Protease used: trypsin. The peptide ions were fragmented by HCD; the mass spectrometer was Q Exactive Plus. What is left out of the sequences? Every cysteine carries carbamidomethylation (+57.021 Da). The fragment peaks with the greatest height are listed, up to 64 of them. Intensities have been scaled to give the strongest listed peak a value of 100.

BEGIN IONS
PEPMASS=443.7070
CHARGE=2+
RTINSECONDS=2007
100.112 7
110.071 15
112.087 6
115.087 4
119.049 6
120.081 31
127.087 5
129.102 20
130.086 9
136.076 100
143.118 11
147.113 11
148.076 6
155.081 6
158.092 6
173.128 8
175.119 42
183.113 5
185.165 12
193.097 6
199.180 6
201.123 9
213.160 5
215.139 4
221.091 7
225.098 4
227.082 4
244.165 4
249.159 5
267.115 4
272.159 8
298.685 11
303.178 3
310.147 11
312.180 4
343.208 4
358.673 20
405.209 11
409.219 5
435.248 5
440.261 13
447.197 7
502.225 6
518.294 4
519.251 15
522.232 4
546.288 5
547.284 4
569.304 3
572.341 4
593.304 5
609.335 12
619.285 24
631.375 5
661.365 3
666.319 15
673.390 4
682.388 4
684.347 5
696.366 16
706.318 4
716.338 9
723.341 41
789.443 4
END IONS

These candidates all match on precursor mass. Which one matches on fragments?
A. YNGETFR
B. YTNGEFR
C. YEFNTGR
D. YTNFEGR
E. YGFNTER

Choose E, YGFNTER. For the b and y ions, the match counts are 2 for A, 2 for B, 2 for C, 2 for D and 6 for E.

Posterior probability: 99%
Ion assignments: imm Y = 136.076 | y1 = 175.119 | y6 = 723.341 | imm F = 120.081 | y5 = 666.319 | y4 = 519.251 | y3 = 405.209 | b2 = 221.091 | y1-NH3 = 158.092 | a2 = 193.097 | y4-NH3 = 502.225 | imm R-NH3 = 112.087 | y6-NH3 = 706.318